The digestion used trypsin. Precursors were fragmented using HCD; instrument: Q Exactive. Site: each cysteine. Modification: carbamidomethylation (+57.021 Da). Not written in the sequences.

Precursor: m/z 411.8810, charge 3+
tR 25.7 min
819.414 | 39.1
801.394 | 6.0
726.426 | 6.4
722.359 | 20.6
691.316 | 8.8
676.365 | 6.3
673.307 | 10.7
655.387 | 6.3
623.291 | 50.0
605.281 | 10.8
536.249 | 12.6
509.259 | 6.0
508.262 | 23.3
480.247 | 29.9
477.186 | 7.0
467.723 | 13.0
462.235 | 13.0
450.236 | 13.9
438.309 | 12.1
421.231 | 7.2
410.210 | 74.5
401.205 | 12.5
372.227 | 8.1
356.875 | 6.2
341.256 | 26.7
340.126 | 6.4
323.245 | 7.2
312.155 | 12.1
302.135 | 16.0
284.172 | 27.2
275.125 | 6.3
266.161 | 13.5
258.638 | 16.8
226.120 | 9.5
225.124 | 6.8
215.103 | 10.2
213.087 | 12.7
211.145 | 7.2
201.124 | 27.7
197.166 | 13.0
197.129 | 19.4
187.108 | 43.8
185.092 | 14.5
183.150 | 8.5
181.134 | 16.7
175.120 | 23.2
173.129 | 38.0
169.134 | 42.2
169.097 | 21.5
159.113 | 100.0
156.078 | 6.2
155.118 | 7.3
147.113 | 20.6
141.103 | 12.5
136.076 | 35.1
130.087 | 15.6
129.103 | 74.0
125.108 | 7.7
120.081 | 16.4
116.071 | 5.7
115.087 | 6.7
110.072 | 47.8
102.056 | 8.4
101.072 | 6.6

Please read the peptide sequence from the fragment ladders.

For precursor m/z 411.8810 and charge 3+: neutral mass 1232.621 Da.

The y-ion series, read from the C-terminus, with a start of 19.018 (water plus a proton):
y1 147.113: +128.095 = K
y2 284.172: +137.059 = H
y3 421.231: +137.059 = H
y4 508.262: +87.031 = S
y5 623.291: +115.029 = D
y6 722.359: +99.068 = V
y7 819.414: +97.055 = P
From the end of the y ladder to the whole peptide (MH+): 414.21 = a gap (residues unknown)

What the steps support is <414.21>PVDSHHK; they leave the rest open.

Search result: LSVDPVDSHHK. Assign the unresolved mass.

LSVD weighs 414.211, for the gap of 414.21.
Total: 1232.615 Da calculated, 1232.621 Da from the precursor.

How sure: 99%
Ions assigned:
410.210: y7(2+)
129.103: y1-H2O
623.291: y5
110.072: imm H
819.414: y7
173.129: a2
201.124: b2
284.172: y2
508.262: y4
147.113: y1
722.359: y6
302.135: SVD internal
130.087: y1-NH3
266.161: y2-H2O
467.723: y8(2+)
536.249: PVDSH internal
401.205: y7-H2O(2+)
312.155: VDP internal
605.281: y5-H2O
673.307: PVDSHH internal
421.231: y3
477.186: DSHH internal
340.126: DSH internal
801.394: y7-H2O